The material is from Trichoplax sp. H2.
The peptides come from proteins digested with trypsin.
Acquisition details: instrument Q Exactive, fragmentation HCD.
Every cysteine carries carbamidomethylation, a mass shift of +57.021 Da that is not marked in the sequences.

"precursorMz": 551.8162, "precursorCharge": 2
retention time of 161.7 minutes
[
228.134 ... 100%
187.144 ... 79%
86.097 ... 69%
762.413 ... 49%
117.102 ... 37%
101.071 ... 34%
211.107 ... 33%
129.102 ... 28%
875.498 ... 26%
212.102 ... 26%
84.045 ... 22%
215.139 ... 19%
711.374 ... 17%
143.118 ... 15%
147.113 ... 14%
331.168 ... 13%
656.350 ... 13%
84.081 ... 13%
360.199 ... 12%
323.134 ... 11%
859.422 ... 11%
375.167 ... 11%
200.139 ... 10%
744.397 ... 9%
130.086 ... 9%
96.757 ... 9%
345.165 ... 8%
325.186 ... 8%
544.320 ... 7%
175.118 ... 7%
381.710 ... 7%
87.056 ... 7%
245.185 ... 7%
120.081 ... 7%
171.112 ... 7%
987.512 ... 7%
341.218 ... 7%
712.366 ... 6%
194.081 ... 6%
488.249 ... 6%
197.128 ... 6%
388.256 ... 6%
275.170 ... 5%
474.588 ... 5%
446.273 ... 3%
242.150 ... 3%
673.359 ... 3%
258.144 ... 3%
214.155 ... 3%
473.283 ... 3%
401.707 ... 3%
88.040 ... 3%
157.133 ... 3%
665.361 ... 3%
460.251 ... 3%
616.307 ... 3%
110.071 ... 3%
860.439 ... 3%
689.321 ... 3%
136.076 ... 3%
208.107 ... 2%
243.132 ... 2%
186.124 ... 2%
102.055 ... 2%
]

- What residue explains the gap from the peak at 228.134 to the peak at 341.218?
  Observed difference: 113.084. Matching residue: leucine or isoleucine (L/I). Residue mass: 113.084.

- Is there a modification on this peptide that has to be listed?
  Modifications to report: none.

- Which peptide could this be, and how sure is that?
  VQLPNYLQK - very strong, 99%

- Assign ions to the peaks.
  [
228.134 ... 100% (b2)
187.144 ... 79% (unknown)
86.097 ... 69% (immonium L/I)
762.413 ... 49% (y6)
117.102 ... 37% (unknown)
101.071 ... 34% (immonium Q)
211.107 ... 33% (b2-NH3)
129.102 ... 28% (y1-H2O)
875.498 ... 26% (y7)
212.102 ... 26% (unknown)
84.045 ... 22% (immonium Q-NH3)
215.139 ... 19% (unknown)
711.374 ... 17% (unknown)
143.118 ... 15% (unknown)
147.113 ... 14% (y1)
331.168 ... 13% (unknown)
656.350 ... 13% (unknown)
84.081 ... 13% (immonium K-NH3)
360.199 ... 12% (unknown)
323.134 ... 11% (unknown)
859.422 ... 11% (unknown)
375.167 ... 11% (int PNY)
200.139 ... 10% (a2)
744.397 ... 9% (unknown)
130.086 ... 9% (y1-NH3)
96.757 ... 9% (unknown)
345.165 ... 8% (unknown)
325.186 ... 8% (int LPN)
544.320 ... 7% (unknown)
175.118 ... 7% (unknown)
381.710 ... 7% (y6^2+)
87.056 ... 7% (immonium N)
245.185 ... 7% (unknown)
120.081 ... 7% (unknown)
171.112 ... 7% (unknown)
987.512 ... 7% (unknown)
341.218 ... 7% (b3)
712.366 ... 6% (unknown)
194.081 ... 6% (unknown)
488.249 ... 6% (int LPNY)
197.128 ... 6% (unknown)
388.256 ... 6% (y3)
275.170 ... 5% (y2)
474.588 ... 5% (unknown)
446.273 ... 3% (unknown)
242.150 ... 3% (unknown)
673.359 ... 3% (unknown)
258.144 ... 3% (y2-NH3)
214.155 ... 3% (unknown)
473.283 ... 3% (unknown)
401.707 ... 3% (unknown)
88.040 ... 3% (unknown)
157.133 ... 3% (unknown)
665.361 ... 3% (y5)
460.251 ... 3% (unknown)
616.307 ... 3% (int PNYLQ)
110.071 ... 3% (unknown)
860.439 ... 3% (unknown)
689.321 ... 3% (unknown)
136.076 ... 3% (immonium Y)
208.107 ... 2% (unknown)
243.132 ... 2% (unknown)
186.124 ... 2% (unknown)
102.055 ... 2% (unknown)
]
Further peaks fit a co-eluting peptide: TIQPNLKDAEALANR, charge 3, m/z 551.97; its peaks: y1 = 175.118, b2 = 215.139, y3 = 360.199, y4 = 473.283, y5 = 544.320, y6 = 673.359, y7 = 744.397, y8 = 859.422